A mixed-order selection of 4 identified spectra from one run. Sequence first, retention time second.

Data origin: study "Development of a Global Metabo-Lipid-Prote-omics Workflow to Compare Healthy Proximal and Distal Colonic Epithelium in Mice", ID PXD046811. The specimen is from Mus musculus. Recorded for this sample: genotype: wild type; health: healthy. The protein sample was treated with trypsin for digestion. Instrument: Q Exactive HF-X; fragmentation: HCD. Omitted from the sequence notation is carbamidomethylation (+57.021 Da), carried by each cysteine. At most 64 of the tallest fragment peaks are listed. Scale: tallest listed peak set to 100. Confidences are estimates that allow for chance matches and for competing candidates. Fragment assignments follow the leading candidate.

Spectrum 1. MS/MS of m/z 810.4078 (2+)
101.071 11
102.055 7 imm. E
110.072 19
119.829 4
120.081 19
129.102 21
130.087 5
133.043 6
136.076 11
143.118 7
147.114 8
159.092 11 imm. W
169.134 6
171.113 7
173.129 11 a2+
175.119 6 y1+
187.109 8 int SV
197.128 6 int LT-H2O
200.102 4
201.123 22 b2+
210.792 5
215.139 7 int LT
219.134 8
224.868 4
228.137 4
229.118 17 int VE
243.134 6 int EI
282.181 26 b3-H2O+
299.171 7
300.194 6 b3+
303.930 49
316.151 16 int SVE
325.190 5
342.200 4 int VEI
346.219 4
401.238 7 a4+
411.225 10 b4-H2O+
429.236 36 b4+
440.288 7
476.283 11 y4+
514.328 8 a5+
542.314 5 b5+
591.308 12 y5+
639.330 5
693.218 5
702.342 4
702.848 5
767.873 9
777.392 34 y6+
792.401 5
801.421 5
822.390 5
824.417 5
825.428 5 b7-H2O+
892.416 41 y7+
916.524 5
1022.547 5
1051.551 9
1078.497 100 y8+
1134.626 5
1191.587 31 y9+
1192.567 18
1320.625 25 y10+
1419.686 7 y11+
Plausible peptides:
1. LSVEIWDWDLTSR, 99%
Elution time: 109.2 minutes

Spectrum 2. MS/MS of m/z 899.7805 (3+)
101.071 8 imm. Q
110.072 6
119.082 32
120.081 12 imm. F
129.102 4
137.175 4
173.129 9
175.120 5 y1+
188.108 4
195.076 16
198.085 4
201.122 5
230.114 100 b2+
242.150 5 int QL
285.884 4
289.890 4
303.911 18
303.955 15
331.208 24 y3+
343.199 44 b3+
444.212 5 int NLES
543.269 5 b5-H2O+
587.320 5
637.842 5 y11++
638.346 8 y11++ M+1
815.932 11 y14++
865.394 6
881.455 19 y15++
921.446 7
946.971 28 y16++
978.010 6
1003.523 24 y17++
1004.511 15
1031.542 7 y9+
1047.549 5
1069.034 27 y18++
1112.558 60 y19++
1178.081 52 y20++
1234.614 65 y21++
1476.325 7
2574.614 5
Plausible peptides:
1. TQLMSMLMMNLESRPVIFEDVGR, 99%
Elution time: 121.6 minutes

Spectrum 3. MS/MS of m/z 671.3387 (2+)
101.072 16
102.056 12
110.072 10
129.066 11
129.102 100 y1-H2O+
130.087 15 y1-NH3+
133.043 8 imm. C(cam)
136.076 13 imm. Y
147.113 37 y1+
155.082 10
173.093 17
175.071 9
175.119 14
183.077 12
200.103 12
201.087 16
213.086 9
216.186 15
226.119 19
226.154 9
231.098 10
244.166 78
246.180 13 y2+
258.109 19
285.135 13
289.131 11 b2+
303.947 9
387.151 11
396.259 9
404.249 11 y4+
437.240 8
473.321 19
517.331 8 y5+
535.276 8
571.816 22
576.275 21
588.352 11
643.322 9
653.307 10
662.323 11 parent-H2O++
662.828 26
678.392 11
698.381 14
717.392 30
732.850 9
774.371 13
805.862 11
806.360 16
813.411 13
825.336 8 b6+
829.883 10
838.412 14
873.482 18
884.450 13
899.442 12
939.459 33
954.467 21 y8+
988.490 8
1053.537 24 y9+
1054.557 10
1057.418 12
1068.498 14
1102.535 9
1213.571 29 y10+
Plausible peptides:
1. KCVCNYLGTVK, 99%
Elution time: 48.7 minutes

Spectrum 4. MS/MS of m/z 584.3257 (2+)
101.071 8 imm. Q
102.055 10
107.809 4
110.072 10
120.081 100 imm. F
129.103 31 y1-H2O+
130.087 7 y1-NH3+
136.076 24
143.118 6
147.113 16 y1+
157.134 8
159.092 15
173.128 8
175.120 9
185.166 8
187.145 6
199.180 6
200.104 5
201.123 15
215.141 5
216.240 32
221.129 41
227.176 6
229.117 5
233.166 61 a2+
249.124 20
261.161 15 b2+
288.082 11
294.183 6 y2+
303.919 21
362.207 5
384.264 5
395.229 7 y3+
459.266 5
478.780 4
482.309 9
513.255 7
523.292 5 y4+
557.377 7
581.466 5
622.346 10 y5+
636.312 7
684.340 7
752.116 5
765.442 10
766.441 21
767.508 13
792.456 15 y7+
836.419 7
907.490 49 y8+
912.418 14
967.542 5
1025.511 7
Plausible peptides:
1. FLDGLVQTFK, 99%
Elution time: 97.1 minutes